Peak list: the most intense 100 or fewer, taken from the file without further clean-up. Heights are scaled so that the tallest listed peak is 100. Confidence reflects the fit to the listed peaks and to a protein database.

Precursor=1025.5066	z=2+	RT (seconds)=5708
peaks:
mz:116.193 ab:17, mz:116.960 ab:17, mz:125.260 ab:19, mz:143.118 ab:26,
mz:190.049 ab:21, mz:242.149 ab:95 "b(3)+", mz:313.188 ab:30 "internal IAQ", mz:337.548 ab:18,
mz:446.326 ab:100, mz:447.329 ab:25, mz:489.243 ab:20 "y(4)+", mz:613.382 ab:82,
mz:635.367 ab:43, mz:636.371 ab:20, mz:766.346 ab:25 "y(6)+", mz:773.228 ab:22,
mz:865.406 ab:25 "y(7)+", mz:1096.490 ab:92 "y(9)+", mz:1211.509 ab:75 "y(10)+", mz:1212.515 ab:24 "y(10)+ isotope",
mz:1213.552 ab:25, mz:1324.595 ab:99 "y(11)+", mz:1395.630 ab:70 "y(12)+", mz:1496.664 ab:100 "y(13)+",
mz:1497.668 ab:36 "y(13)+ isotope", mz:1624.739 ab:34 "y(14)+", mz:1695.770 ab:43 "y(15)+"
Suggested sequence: ALGIAQTALDC(cam)AVNYAENR, probability 99%
Chemical formula: C86H140N26O30S
Monoisotopic mass: 2048.9949 Da
Matched intensity: 64%
Cleavages seen: 11 of 18
Protein: Short-chain specific acyl-CoA dehydrogenase, mitochondrial (ACADS, P16219)
Neutral mass: 2048.999 Da

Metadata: Organism(s): Homo sapiens. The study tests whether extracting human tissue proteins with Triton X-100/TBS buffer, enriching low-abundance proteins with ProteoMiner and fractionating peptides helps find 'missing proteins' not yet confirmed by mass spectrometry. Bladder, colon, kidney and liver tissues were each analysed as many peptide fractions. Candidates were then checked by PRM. Experimental condition: material: liver tissue; method: LC-MS/MS, Q Exactive HF. Ions fragmented via HCD.